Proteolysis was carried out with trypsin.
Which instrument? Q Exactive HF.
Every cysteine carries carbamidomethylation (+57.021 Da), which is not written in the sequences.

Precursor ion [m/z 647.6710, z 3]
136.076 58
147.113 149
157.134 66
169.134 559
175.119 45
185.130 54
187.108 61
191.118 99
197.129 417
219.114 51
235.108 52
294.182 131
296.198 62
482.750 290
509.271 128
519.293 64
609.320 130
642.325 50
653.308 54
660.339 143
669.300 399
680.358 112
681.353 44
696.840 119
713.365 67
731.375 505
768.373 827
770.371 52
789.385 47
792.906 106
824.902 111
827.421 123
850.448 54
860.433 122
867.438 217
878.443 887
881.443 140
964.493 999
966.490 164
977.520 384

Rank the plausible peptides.
  KGTLEMAFVPVVCGSAFK, confident

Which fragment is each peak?
147.113: y1 +K | 294.182: y2 +F | 509.271: y5 +GSA | 669.300: y6 +C | 768.373: y7 +V | 867.438: y8 +V | 964.493: y9 +P | 482.750: y9^2 | 660.339: b6 | 731.375: b7 +A | 878.443: b8 +F | 977.520: b9 +V | 642.325: b6-H2O | 713.365: b7-H2O | 860.433: b8-H2O | 850.448: a8 | 169.134: internal VP-CO | 191.118: internal AF-CO | 197.129: internal VP | 219.114: internal AF | 296.198: internal VPV

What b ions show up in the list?
b6, b7, b8 and b9.

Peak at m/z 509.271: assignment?
The peak at m/z 509.271 is y5: the last 5 residues (GSAFK), charge 1+.